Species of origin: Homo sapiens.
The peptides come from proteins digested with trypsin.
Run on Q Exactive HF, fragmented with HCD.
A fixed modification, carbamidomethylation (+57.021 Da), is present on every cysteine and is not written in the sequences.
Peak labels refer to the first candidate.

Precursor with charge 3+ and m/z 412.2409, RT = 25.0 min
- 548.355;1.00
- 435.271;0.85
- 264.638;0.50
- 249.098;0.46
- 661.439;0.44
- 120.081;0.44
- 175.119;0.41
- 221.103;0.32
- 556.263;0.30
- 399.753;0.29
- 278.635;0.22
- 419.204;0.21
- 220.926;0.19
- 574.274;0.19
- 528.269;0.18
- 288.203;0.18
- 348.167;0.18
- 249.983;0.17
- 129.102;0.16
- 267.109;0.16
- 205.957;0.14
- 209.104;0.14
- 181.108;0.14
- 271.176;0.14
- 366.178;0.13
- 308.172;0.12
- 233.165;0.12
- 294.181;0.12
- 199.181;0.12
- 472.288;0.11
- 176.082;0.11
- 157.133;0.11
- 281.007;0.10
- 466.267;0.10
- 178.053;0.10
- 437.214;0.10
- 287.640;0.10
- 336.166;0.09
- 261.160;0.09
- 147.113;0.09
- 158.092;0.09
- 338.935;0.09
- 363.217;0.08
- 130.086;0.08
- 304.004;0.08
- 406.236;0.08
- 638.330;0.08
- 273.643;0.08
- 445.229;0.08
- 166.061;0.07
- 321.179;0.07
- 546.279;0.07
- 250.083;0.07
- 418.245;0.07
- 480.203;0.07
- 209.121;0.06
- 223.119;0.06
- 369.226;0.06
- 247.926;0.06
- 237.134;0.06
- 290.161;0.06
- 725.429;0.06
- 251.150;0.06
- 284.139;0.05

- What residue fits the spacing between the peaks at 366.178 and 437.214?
  Peak-to-peak difference 71.036; matches alanine (A), residue mass 71.037.

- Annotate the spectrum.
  {"120.08": "F immonium", "158.09": "y1-NH3", "175.12": "y1", "181.11": "int. AH-CO", "209.10": "int. AH", "233.17": "int. LF-CO", "237.13": "int. HV", "249.10": "b2-H2O", "251.15": "int. HL", "261.16": "int. LF", "267.11": "b2", "271.18": "y2-NH3", "278.64": "b5-H2O++", "287.64": "b5++", "288.20": "y2", "308.17": "int. HVA", "348.17": "b3-H2O", "366.18": "b3", "369.23": "y9+++", "399.75": "y6++", "406.24": "p-H2O+++", "418.25": "y3-NH3", "419.20": "b4-H2O", "435.27": "y3", "437.21": "b4", "445.23": "int. HVAH", "546.28": "a5", "548.36": "y4", "556.26": "b5-H2O", "574.27": "b5", "661.44": "y5"}

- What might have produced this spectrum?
  EHVAHLLFLR - 0.99